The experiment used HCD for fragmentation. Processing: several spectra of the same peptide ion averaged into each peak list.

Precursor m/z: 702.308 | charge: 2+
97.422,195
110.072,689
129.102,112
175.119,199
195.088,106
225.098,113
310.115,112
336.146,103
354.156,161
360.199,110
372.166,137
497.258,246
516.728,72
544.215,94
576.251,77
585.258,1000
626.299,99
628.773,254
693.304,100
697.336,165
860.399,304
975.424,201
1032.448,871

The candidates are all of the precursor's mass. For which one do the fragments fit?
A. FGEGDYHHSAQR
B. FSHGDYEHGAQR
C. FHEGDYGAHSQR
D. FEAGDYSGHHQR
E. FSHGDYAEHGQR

Candidate E. Matched b and y ions per candidate: 2 for A, 11 for B, 2 for C, 2 for D and 13 for E.

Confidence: 0.99
Ions assigned: 175.119 y(1); 360.199 y(3); 497.258 y(4); 626.299 y(5); 697.336 y(6); 860.399 y(7); 975.424 y(8); 1032.448 y(9); 516.728 y(9)(2+); 585.258 y(10)(2+); 628.773 y(11)(2+); 372.166 b(3); 544.215 b(5); 576.251 y(10)-H2O(2+); 693.304 parent-H2O(2+); 195.088 internal HG; 225.098 internal SH; 310.115 internal HGD; 110.072 H immonium